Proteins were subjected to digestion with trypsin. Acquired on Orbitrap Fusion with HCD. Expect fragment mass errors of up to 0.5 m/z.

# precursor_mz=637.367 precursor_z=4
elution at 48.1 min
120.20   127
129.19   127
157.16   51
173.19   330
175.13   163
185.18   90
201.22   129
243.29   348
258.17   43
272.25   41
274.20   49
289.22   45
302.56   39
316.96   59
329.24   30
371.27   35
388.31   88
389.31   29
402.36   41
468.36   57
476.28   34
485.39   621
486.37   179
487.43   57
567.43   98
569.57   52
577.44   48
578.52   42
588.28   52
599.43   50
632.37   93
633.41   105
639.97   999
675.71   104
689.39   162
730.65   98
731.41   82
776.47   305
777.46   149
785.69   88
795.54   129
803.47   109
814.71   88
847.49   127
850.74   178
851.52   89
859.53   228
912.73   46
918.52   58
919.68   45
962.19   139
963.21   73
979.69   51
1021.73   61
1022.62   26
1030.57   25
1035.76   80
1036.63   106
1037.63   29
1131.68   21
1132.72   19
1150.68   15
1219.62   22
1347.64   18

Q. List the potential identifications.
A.
* KKDLFLDLIADVMFGVPSVIVAR, high

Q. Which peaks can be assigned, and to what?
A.
mz,ion
175.13,y1 +R
173.19,y3++ +VA
371.27,y7++
588.28,y11++
129.19,b2++ +KK
485.39,b4 +DL
243.29,b4++
632.37,b5 +F
316.96,b5++
157.16,y1-H2O
468.36,b4-NH3
120.20,imm F
486.37,b4 M+1

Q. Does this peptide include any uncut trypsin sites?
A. The missed-cleavage count is 2, with no cut after K1 and K2.

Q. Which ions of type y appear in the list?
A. y1, y3, y7 and y11.